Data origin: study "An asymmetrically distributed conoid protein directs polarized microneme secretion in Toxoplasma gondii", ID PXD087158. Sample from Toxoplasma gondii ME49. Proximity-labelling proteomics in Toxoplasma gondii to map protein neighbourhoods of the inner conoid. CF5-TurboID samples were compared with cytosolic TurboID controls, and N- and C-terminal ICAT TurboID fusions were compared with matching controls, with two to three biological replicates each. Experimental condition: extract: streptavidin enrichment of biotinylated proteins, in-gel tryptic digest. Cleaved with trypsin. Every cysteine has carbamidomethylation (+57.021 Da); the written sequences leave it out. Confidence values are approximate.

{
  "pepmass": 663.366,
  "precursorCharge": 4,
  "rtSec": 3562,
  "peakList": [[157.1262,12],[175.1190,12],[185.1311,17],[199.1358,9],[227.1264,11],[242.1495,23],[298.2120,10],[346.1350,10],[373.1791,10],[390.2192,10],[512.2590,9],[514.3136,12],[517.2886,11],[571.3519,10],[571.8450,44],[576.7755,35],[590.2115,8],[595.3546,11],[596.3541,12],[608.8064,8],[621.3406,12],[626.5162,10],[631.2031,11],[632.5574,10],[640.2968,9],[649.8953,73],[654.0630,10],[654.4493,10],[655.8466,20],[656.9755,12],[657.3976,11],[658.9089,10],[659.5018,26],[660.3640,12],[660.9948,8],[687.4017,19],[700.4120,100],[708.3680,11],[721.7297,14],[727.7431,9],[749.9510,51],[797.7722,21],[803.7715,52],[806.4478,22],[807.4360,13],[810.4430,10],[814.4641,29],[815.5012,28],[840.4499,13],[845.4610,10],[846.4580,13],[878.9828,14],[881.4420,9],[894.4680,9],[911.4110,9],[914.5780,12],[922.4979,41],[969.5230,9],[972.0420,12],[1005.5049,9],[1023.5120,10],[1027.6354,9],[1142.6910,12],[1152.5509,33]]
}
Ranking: {"LQVEHTVSEEVTGVDLVKTQLAVR": "almost certain, 99%"}
Formula: C115H196N32O39 | Calculated mass: 2649.4337 Da | Bond coverage: 13 of 23 | Protein's organism: Toxoplasma gondii | Measured neutral mass: 2649.435 Da
Assignments:
175.1190,y1
242.1495,b2
512.2590,b9²⁺
571.8450,y10²⁺
576.7755,b10²⁺
649.8953,y12²⁺
700.4120,y13²⁺
708.3680,b6
749.9510,y14²⁺
803.7715,y22³⁺
807.4360,b7
814.4641,y15²⁺
815.5012,y7
846.4580,y23³⁺
878.9828,y16²⁺
894.4680,b8
914.5780,y8
972.0420,y18²⁺
1005.5049,b9-H2O
1023.5120,b9
1142.6910,y10
1152.5509,b10